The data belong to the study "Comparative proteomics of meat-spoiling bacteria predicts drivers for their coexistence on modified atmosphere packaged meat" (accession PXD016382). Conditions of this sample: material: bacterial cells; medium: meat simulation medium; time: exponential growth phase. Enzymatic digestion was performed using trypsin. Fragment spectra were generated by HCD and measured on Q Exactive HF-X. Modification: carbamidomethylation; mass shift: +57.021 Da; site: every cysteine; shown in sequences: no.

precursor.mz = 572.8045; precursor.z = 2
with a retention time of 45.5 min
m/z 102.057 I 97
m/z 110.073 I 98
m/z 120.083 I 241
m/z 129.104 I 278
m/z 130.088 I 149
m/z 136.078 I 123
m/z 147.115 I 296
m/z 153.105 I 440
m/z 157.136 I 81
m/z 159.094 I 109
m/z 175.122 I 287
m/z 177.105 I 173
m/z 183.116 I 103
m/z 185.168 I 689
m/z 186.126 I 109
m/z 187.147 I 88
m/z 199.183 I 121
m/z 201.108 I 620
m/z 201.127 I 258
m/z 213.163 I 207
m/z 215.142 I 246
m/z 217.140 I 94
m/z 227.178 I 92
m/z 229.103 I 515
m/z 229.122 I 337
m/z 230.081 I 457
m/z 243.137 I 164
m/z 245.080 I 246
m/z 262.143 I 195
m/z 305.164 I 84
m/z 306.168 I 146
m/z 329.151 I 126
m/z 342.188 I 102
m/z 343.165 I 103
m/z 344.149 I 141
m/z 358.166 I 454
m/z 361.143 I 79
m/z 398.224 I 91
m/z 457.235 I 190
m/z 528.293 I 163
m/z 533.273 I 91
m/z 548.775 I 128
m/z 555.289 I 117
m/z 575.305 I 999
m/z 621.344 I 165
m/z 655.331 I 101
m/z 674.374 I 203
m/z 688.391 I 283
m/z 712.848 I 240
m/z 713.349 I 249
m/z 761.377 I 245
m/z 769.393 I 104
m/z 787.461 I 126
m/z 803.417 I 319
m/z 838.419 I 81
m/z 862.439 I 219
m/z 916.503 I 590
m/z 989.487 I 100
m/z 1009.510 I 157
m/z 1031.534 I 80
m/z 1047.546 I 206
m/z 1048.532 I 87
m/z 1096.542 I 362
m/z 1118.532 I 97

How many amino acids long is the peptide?
It contains 10 residues.

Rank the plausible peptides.
PMIEGANWVK
Match confidence: 0.99
Other candidates: n/a

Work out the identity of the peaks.
immonium E (102.06), y1-H2O (129.10), y1-NH3 (130.09), y1 (147.12), immonium W (159.09), a2 (201.11), b2 (229.10), b3 (342.19), y6 (674.37), y7 (803.42), y8 (916.50), y9 (1047.55)

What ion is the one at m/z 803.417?
The ion at m/z 803.417 is y7, corresponding to the last 7 residues (EGANWVK), charge 1+.

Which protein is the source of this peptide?
D-3-phosphoglycerate dehydrogenase (BTBSAS_20202, A0A2X0RND6, Brochothrix thermosphacta), residues 103 to 112 (shared; other genes: 1).

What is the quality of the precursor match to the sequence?
The deviation from the calculated m/z of 572.7946 is +17.3 ppm.

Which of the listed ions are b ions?
b2 and b3.